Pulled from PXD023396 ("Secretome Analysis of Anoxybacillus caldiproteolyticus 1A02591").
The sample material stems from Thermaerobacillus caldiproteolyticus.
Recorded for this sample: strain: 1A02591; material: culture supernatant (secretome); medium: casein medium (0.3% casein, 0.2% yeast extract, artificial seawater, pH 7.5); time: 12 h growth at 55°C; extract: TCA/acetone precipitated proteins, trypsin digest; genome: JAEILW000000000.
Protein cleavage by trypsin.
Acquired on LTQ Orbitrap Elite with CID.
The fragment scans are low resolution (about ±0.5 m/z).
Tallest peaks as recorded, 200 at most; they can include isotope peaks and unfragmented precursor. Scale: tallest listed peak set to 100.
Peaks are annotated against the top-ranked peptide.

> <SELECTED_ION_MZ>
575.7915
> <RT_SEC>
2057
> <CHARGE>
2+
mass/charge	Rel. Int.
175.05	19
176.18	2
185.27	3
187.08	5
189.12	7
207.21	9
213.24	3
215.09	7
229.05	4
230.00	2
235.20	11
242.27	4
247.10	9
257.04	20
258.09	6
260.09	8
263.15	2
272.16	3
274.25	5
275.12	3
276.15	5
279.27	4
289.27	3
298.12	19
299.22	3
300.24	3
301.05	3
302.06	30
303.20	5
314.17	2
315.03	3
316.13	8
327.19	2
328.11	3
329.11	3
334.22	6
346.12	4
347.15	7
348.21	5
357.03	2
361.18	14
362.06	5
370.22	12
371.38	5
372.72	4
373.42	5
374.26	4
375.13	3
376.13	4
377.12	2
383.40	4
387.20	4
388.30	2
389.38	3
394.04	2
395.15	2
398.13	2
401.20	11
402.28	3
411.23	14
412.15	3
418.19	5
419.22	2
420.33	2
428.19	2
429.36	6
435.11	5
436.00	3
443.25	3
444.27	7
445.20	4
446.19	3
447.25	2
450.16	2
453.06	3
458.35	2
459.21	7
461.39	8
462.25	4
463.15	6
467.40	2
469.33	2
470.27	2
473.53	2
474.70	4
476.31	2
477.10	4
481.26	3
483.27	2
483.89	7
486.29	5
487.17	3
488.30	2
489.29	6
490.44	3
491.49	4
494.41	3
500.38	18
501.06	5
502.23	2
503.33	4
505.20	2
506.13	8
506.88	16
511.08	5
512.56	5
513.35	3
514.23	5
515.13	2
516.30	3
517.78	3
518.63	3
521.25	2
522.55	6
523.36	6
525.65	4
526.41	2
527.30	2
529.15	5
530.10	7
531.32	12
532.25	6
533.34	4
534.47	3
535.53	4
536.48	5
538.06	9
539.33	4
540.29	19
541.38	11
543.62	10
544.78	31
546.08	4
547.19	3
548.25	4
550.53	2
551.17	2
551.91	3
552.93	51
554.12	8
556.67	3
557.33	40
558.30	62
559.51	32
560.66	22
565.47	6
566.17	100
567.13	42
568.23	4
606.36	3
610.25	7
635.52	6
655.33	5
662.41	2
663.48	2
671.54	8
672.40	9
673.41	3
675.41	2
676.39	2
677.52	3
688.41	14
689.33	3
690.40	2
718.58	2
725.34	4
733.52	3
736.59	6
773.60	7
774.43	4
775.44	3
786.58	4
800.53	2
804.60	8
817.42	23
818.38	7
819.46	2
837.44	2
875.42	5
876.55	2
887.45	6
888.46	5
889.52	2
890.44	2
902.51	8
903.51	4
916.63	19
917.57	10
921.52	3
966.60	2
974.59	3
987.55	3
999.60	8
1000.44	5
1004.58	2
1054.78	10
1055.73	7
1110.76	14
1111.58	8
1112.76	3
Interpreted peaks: 276.15 y2 +EK, 489.29 y5 +AAA, 688.41 y7 +QA, 817.42 y8 +E, 916.63 y9 +V, 235.20 b2 +YA, 334.22 b3 +V, 662.41 b6 +EQA, 733.52 b7 +A, 804.60 b8 +A, 875.42 b9 +A, 1004.58 b10 +E, 401.20 y4-17, 316.13 b3-18, 207.21 a2, 402.28 y4-17 M+1, 689.33 y7 M+1, 818.38 y8 M+1, 876.55 b9 M+1, 917.57 y9 M+1
Shortlist:
#1 YAVEQAAAAEK [high]
Molecular formula: C50H79N13O18 | Calculated mass: 1149.5666 Da | Share of listed intensity explained: 11% | Bond coverage: 8 of 10 | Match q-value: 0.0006 | Protein match: Flotillin (HNR31_003644, A0A7V9ZA20) | Protein positions: 326-336 | Species: Thermaerobacillus caldiproteolyticus | Precursor neutral mass: 1149.568 Da | Residues whose order the peaks leave open: Y1-A2, Q5-A6